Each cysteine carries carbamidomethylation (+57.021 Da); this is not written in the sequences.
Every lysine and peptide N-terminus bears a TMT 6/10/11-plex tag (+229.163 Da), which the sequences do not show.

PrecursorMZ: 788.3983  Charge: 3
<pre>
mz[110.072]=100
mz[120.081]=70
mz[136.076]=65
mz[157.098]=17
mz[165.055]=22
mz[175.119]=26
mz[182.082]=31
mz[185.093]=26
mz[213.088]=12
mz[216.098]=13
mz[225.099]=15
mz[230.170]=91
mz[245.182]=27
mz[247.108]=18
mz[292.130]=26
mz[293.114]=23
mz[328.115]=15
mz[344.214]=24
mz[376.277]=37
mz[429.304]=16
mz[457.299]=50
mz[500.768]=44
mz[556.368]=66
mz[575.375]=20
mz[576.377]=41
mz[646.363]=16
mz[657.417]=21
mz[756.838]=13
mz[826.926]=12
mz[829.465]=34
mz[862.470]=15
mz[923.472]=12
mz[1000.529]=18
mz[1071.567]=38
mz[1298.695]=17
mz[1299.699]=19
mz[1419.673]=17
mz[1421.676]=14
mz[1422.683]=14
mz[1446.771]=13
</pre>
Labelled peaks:
182.082	y1 +Y
344.214	b1 +N
457.299	b2 +L
556.368	b3 +V
657.417	b4 +T
829.465	b6 +GD
1000.529	b8 +NG
1071.567	b9 +A
1298.695	b11 +IN
292.130	y2-H2O
293.114	y2-NH3
429.304	a2
157.098	internal SP-CO
185.093	internal SP
216.098	internal SQ
225.099	internal HS
110.072	immonium H
120.081	immonium F
136.076	immonium Y
230.170	intact tag
1299.699	b11 isotope
Ranking:
1) NLVTGDNGAINFHSLSPSQY	0.90
Matched intensity: 67%; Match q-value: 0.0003; Precursor neutral mass: 2362.173 Da; Order not fixed by the main ion series: G5-D6, N7-G8, I10-N11, F12-Q19

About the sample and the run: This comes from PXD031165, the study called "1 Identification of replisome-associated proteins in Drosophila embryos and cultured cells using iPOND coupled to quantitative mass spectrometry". Sampled organism(s): Drosophila melanogaster. Conditions of this sample: extract: iPOND streptavidin pull-down of EdU-labelled nascent chromatin; multiplexed conditions: EdU pulse and thymidine chase replicates. Cleaved with trypsin. The experiment used HCD for fragmentation.